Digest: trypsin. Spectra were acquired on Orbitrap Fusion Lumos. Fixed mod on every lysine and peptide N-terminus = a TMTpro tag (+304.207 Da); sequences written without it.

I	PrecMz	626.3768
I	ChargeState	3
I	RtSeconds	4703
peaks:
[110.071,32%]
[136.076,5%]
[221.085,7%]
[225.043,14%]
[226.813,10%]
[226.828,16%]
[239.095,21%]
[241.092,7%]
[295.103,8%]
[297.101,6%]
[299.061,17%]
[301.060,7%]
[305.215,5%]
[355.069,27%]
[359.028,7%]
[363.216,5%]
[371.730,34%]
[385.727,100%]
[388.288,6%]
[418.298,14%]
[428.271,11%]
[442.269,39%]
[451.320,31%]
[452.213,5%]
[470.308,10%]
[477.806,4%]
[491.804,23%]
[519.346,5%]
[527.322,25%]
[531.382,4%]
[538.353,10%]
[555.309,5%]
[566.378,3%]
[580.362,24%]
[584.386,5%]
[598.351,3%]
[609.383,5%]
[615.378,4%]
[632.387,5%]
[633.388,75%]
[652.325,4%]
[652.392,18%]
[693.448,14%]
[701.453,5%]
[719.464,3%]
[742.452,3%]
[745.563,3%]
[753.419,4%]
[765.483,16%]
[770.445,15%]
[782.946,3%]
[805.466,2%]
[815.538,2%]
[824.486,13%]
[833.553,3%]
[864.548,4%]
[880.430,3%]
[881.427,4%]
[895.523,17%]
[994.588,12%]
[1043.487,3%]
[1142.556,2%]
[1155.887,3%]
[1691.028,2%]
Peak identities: [(451.320, "y1 +K"), (580.362, "y2 +E"), (693.448, "y3 +I"), (824.486, "y4 +M"), (895.523, "y5 +A"), (994.588, "y6 +V"), (418.298, "b1 +I"), (519.346, "b2 +T"), (633.388, "b3 +N"), (770.445, "b4 +H"), (385.727, "b4 2+"), (442.269, "b5 2+ +L"), (491.804, "b6 2+ +V"), (527.322, "b7 2+ +A"), (615.378, "b3-H2O"), (753.419, "b4-NH3"), (742.452, "a4"), (110.071, "Imm-H"), (305.215, "tag ion")]
Hits: {"ITNHLVAMIEK": "confident, 99%"}
PTMs: only the fixed ones
Chemical formula: C72[13C]14H147N17[15N]4O22S
Intensity explained: 57%
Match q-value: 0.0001
Residues the ladder does not order: none